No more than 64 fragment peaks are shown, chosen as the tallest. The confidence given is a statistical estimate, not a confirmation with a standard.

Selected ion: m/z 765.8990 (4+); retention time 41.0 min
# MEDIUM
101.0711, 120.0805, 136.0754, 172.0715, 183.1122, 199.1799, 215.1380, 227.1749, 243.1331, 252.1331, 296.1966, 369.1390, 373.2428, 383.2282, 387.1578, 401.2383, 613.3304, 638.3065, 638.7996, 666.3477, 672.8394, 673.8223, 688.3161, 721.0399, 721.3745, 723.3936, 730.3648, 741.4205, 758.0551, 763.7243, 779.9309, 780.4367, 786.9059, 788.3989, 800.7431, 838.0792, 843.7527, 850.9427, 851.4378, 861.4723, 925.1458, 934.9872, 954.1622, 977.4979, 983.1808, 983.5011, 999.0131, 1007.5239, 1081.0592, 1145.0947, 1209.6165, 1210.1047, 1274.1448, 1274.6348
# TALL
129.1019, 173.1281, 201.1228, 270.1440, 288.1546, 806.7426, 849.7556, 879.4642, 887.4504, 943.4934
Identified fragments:
y6 688.3161
y11 2+ 638.3065
y12 2+ +A 673.8223
y13 2+ +L 730.3648
y14 2+ +L 786.9059
y16 2+ +GK 879.4642
y17 2+ +Q 943.4934
y18 2+ +Q 1007.5239
y19 2+ +F 1081.0592
y19 3+ 721.0399
y20 2+ +Q 1145.0947
y20 3+ 763.7243
y21 2+ +E 1209.6165
y21 3+ 806.7426
y22 3+ +E 849.7556
y23 3+ +L 887.4504
y24 3+ +L 925.1458
y25 3+ +S 954.1622
b2 +IS 201.1228
b3 +S 288.1546
b4 +L 401.2383
y17-NH3 2+ 934.9872
y18-NH3 2+ 999.0131
b2-H2O 183.1122
b3-H2O 270.1440
b4-H2O 383.2282
a2 173.1281
a4 373.2428
int. LL-CO 199.1799
int. LE-CO 215.1380
int. LL 227.1749
int. LE 243.1331
imm(Q) 101.0711
imm(F) 120.0805
y19 3+ iso1 721.3745
Likeliest peptide: ISSLLEEQFQQGKLLAC(+57.02)IASRPGQC(+71.04)GR - more likely than not, 65%; or none of these - less likely, 35%
Neutral mass: 3059.567 Da

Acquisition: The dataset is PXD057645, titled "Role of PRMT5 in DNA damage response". Organism(s): Homo sapiens. Enzymatic digestion was performed using trypsin. The peptide ions were fragmented by HCD; the mass spectrometer was Orbitrap Exploris 240.